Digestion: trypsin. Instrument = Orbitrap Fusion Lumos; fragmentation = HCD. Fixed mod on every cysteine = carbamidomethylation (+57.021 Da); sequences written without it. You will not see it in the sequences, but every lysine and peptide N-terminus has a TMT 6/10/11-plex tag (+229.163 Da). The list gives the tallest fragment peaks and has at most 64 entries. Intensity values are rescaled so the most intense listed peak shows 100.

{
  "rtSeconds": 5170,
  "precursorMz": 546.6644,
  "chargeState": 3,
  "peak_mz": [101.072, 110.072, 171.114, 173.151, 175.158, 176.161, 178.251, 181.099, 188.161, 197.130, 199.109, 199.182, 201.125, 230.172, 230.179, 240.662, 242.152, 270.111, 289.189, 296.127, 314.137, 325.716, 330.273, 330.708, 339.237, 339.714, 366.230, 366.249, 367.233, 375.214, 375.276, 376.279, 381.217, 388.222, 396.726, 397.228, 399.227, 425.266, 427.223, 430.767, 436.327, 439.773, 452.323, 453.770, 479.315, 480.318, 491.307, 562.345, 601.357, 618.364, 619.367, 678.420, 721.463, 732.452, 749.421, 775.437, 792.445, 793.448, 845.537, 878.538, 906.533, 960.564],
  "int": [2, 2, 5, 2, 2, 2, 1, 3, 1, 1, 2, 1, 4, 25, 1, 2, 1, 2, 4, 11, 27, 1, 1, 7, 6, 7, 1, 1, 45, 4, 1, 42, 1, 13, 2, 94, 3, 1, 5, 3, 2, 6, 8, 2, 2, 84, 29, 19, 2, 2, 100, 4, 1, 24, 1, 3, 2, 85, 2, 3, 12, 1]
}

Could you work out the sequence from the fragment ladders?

The precursor sits at m/z 546.6644 with charge 3+, so the neutral mass is 1636.971 Da.

y ions: C-terminus first, starting mass water plus a proton (19.018):
y1 376.279: +357.261 = K(+229.16)
y2 491.307: +115.028 = D
y3 562.345: +71.038 = A
y4 619.367: +57.022 = G
y5 732.452: +113.085 = L/I
y6 845.537: +113.085 = L/I
y7 960.564: +115.027 = D
The gap from the last y ion to the whole peptide (MH+) is 677.41, which corresponds to residues not identified by this step

The b ions, taken from the N-terminus, build up from a proton (1.007):
b1 367.233: +366.226 = H with the terminal +229.16
b2 480.318: +113.085 = L/I
b4 678.420: +198.102 = maybe P + T; order not shown
b5 793.448: +115.028 = D
b6 906.533: +113.085 = L/I

That gives HL<198.102>DLLGADK; these steps do not settle the rest. Mass does not tell L from I, so L stands for either.

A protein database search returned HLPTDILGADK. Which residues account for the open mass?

PT accounts for the 198.102 gap (calc. 198.100).
Whole peptide: calculated 1636.955 Da, measured 1636.971.

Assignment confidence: 0.99
Interpreted peaks: {"376.279": "y1", "491.307": "y2", "562.345": "y3", "619.367": "y4", "732.452": "y5", "845.537": "y6", "960.564": "y7", "367.233": "b1", "480.318": "b2", "240.662": "b2²⁺", "289.189": "b3²⁺", "678.420": "b4", "339.714": "b4²⁺", "793.448": "b5", "397.228": "b5²⁺", "906.533": "b6", "453.770": "b6²⁺", "601.357": "y4-H2O", "330.708": "b4-H2O²⁺", "775.437": "b5-H2O", "388.222": "b5-H2O²⁺", "339.237": "a1", "452.323": "a2", "878.538": "a6", "171.114": "internal LG", "181.099": "internal PT-H2O", "199.109": "internal PT", "242.152": "internal LGA", "296.127": "internal PTD-H2O", "314.137": "internal PTD", "399.227": "internal DILG", "427.223": "internal LPTD", "110.072": "immonium H", "230.172": "intact tag"}